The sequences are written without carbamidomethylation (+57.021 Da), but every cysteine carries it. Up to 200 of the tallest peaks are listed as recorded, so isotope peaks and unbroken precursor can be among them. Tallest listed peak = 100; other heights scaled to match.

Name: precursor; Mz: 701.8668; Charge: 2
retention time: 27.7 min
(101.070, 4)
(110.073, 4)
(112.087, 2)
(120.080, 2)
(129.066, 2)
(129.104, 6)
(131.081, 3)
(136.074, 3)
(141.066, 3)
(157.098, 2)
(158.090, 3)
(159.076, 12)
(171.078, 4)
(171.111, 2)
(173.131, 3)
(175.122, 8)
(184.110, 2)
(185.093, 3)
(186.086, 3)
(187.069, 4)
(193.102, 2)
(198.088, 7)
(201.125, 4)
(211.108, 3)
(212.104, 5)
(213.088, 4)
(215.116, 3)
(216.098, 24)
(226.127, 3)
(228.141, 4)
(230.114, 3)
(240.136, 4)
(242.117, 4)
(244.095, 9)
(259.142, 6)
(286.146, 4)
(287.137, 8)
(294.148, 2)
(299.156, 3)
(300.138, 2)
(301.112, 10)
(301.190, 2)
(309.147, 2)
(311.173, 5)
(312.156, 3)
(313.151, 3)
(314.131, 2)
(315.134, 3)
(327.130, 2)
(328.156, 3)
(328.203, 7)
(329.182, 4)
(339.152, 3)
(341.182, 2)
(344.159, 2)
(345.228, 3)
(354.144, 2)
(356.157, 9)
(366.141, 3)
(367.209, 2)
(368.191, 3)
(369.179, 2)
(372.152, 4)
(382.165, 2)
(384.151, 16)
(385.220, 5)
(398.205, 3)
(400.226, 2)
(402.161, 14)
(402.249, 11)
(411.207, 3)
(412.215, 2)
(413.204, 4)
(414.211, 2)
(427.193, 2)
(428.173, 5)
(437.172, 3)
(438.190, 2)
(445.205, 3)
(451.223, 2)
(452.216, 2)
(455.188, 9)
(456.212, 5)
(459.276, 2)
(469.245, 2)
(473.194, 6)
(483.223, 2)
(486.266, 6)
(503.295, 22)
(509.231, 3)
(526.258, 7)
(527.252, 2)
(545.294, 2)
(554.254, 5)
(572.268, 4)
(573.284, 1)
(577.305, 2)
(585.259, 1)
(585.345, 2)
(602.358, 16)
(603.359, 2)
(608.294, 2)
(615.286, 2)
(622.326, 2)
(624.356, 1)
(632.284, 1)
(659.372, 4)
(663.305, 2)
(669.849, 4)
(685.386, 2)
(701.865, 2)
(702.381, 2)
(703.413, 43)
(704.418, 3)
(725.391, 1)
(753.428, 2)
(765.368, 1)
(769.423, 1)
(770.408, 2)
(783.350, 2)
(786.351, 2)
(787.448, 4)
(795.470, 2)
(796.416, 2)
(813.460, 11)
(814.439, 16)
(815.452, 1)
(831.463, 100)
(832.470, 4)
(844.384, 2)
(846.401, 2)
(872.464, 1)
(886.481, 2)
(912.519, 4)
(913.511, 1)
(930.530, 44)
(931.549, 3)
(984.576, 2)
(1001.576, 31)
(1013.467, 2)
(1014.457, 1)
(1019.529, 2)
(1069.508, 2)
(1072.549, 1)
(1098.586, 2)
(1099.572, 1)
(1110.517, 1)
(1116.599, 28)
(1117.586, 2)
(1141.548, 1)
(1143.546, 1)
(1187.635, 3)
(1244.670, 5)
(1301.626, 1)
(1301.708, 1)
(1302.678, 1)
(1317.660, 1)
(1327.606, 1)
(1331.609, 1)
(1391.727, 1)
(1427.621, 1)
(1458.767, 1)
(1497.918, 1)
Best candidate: TGGADAVQTVTGGLR
Est. probability: 99%
Mods: none | Formula: C57H99N19O22 | Calculated mass: 1401.7212 Da | Error: -1.5 ppm | Explained intensity: 63% | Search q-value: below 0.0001 | Species: Oryctolagus cuniculus | Observed mass: 1401.719 Da | Residues whose order the peaks leave open: T1-G2, Q8-T9, G13-L14
Explained peaks: 175.122 y_1 +R, 345.228 y_3 +GL, 402.249 y_4 +G, 503.295 y_5 +T, 602.358 y_6 +V, 831.463 y_8 +QT, 930.530 y_9 +V, 1001.576 y_10 +A, 1116.599 y_11 +D, 1187.635 y_12 +A, 1244.670 y_13 +G, 159.076 b_2 +TG, 216.098 b_3 +G, 287.137 b_4 +A, 402.161 b_5 +D, 473.194 b_6 +A, 572.268 b_7 +V, 158.090 y_1-NH3, 328.203 y_3-NH3, 385.220 y_4-NH3, 486.266 y_5-NH3, 585.345 y_6-NH3, 685.386 y_7-H2O, 813.460 y_8-H2O, 814.439 y_8-NH3, 912.519 y_9-H2O, 913.511 y_9-NH3, 1098.586 y_11-H2O, 1099.572 y_11-NH3, 141.066 b_2-H2O, 198.088 b_3-H2O, 384.151 b_5-H2O, 455.188 b_6-H2O, 554.254 b_7-H2O, 783.350 b_9-H2O, 131.081 a_2, 259.142 a_4, 445.205 a_6, 701.865 parent++, 129.066 internal-GA, 171.111 internal-AV, 186.086 internal-GGA, 187.069 internal-AD, 201.125 internal-TV, 212.104 internal-QT-H2O, 230.114 internal-QT, 244.095 internal-GAD, 301.112 internal-GGAD, 311.173 internal-VQT-H2O, 329.182 internal-VQT, 101.070 immonium Q, 112.087 immonium R-NH3, 603.359 y_6 13C, 832.470 y_8 13C

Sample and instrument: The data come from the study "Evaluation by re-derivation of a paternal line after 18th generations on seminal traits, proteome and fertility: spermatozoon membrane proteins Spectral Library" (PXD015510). The sample originates from Oryctolagus cuniculus cuniculus. Experimental condition: strain: paternal line R; material: spermatozoa. The proteins underwent trypsin digestion. The instrument used was TripleTOF 5600.